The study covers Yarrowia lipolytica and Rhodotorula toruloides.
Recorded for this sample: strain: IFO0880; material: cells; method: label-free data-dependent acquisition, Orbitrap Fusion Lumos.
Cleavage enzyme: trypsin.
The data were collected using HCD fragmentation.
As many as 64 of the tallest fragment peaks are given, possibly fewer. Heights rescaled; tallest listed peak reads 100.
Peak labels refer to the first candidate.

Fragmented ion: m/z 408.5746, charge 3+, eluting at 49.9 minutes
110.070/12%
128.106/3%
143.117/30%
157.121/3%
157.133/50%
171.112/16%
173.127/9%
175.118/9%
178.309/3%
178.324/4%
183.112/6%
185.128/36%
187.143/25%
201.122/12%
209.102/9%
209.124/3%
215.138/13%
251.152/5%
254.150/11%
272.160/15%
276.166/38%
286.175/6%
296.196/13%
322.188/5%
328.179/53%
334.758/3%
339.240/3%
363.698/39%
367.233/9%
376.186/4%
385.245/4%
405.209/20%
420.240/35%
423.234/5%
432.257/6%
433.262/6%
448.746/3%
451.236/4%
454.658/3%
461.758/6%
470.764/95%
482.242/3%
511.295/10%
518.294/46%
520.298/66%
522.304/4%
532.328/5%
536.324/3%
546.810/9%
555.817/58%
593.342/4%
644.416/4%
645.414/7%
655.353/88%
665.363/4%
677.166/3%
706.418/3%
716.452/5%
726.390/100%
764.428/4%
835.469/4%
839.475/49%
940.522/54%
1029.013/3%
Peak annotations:
mz,ion
110.070,immonium H
143.117,AV-CO internal
157.133,a2
171.112,AV internal
173.127,VT-CO internal
175.118,y1
183.112,VT-H2O internal
185.128,b2
187.143,TL-CO internal
201.122,VT internal
209.102,AH internal
215.138,TL internal
251.152,HL internal
254.150,AVT-H2O internal
272.160,AVT internal
276.166,y2
286.175,TLA internal
322.188,LAH internal
328.179,y5++
363.698,y6++
367.233,b4-H2O
385.245,b4
405.209,y3
420.240,y7++
423.234,TLAH internal
461.758,y8-H2O++
470.764,y8++
511.295,y9-H2O++
518.294,y4
520.298,y9++
546.810,y10-H2O++
555.817,y10++
655.353,y5
706.418,b7
726.390,y6
839.475,y7
940.522,y8
Assignment: IAVTLAHLETR
ID confidence: confident, 99%
Modifications: none; Molecular formula: C54H94N16O16; Calculated monoisotopic mass: 1222.7034 Da; Intensity explained: 90%; Bond coverage: 10 of 10; Neutral mass: 1222.702 Da